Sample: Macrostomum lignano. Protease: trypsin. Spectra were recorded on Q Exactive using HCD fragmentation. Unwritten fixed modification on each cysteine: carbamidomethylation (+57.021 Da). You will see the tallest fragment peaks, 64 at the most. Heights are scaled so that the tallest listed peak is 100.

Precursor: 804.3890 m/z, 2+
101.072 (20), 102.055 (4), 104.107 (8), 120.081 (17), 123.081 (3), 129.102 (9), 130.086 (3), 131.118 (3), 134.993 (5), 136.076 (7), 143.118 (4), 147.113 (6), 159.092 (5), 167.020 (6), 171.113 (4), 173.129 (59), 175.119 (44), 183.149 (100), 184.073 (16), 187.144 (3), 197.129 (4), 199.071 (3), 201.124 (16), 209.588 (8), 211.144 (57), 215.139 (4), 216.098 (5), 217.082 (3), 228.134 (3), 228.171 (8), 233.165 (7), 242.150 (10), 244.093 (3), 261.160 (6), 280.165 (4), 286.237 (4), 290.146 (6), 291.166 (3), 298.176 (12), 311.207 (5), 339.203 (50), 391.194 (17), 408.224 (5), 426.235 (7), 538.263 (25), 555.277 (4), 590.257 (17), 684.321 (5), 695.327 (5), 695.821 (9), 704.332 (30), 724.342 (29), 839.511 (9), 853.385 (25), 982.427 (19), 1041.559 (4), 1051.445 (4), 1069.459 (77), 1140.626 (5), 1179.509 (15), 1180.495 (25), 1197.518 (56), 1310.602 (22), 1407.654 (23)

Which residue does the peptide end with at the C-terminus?
R, arginine.

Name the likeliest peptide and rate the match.
SLPLQSEEWFTDR, confident, 99%

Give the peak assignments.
{"int. LP-CO": 183.149, "y8": 1069.459, "a2": 173.129, "int. LP": 211.144, "y9": 1197.518, "int. PLQ": 339.203, "y1": 175.119, "y11 2+": 704.332, "y5": 724.342, "y4": 538.263, "y6": 853.385, "y9-NH3": 1180.495, "y11": 1407.654, "y10": 1310.602, "immonium Q": 101.072, "y7": 982.427, "y3": 391.194, "y9-H2O 2+": 590.257, "immonium F": 120.081, "b2": 201.124, "y9-H2O": 1179.509, "b3": 298.176, "int. LQ": 242.150, "y11-NH3 2+": 695.821, "int. PLQS": 426.235, "y2": 290.146, "immonium W": 159.092, "int. QS": 216.098, "y11-H2O 2+": 695.327, "int. PLQSEE": 684.321, "int. PLQSE": 555.277, "y8-H2O": 1051.445, "immonium E": 102.055, "b3-H2O": 280.165, "int. SE-H2O": 199.071, "int. SE": 217.082}

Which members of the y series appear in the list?
y1, y2, y3, y4, y5, y6, y7, y8, y9, y10 and y11.

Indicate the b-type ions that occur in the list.
b2 and b3.